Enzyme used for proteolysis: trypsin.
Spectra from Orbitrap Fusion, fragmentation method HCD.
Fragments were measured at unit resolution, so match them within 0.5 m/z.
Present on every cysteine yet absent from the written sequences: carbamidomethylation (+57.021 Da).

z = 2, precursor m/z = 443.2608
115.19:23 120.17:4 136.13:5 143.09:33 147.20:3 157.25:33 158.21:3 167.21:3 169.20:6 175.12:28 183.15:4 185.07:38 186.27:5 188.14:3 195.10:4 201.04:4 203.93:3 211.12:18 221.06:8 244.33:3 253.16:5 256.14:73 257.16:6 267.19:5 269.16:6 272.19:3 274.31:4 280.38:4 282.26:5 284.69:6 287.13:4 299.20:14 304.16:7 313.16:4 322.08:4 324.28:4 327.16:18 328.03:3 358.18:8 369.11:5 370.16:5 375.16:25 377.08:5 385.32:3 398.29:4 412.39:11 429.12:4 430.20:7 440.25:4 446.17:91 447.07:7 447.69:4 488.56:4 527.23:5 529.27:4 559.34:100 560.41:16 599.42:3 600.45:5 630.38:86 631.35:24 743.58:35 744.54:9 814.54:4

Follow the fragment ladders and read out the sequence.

Neutral mass 884.507 Da (precursor m/z 443.2608, 2+).

y ions: C-terminus first, starting mass water plus a proton (19.018):
y1 175.12: +156.10 = R
y2 304.16: +129.04 = E
y3 375.16: +71.00 = A
y4 446.17: +71.01 = A
y5 559.34: +113.17 = L/I
y6 630.38: +71.04 = A
y7 743.58: +113.20 = L/I
y8 814.54: +70.96 = A
Delta mass, final y ion to intact peptide (MH+): 70.97 = A

b ladder, starting at 1.007 for a proton, read from the N-terminus:
b2 143.09: +142.08 = a mass that would fit A + A
b3 256.14: +113.05 = L/I
b4 327.16: +71.02 = A
b5 440.25: +113.09 = L/I

The peptide comes out as AALALAAER, calculated mass 884.508 Da. Caveat: nothing in these steps tells L from I.

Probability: 0.99
Explained peaks:
a_2 115.19
b_2 143.09
y_1 175.12
b_3 256.14
y_2-17 287.13
a_4 299.20
y_2 304.16
b_4 327.16
y_3-17 358.18
y_3 375.16
b_5 440.25
y_4 446.17
y_4 iso1 447.07
y_5 559.34
y_5 iso1 560.41
y_6 630.38
y_6 iso1 631.35
y_7 743.58
y_7 iso1 744.54
y_8 814.54